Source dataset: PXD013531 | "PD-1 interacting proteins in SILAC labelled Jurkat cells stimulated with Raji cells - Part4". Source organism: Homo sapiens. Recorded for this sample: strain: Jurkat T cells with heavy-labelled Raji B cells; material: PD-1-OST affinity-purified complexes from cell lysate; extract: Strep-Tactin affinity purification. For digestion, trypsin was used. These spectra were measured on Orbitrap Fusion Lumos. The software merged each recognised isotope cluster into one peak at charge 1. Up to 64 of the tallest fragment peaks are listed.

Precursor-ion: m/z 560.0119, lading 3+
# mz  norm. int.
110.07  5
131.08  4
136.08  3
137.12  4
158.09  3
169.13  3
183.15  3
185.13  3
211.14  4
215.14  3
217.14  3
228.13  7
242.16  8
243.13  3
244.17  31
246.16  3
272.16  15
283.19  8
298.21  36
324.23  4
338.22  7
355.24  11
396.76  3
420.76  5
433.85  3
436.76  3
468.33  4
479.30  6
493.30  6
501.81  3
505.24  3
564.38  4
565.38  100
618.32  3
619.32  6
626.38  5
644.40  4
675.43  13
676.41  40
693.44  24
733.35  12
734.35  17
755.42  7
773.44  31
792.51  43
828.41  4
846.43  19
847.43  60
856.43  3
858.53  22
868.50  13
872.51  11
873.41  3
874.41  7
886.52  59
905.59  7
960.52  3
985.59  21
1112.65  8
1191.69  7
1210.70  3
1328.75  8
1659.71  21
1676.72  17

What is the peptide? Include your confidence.
K[Label:13C(6)15N(2)]K[Label:13C(6)15N(2)]ELEEIVQPIISK[Label:13C(6)15N(2)]
Chance of being right: 0.99
Other contenders: none found

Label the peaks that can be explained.
mz,ion
565.38,y5
886.52,b7
792.51,y7
676.41,y6-NH3
773.44,b6
693.44,y6
858.53,a7
985.59,b8
675.43,y6-H2O
868.50,b7-H2O
355.24,y3
242.16,y2
283.19,y5 2+
338.22,y3-NH3
228.13,internal-VQ
905.59,y8
755.42,b6-H2O
493.30,b8 2+
626.38,b5-H2O
211.14,internal-PI
324.23,internal-PII
644.40,b5
137.12,b2 2+
468.33,y4
1210.70,b10
215.14,internal-EL-CO
183.15,internal-PI-CO
396.76,y7 2+
243.13,internal-EL

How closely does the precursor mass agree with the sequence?
By calculation the m/z is 560.0119, which means an error of 0.0 ppm.

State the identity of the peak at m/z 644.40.
m/z 644.40 is labelled b5, which refers to the first 5 residues (KKELE), charge 1+.

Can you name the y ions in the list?
y2, y3, y4, y5, y6, y7 and y8.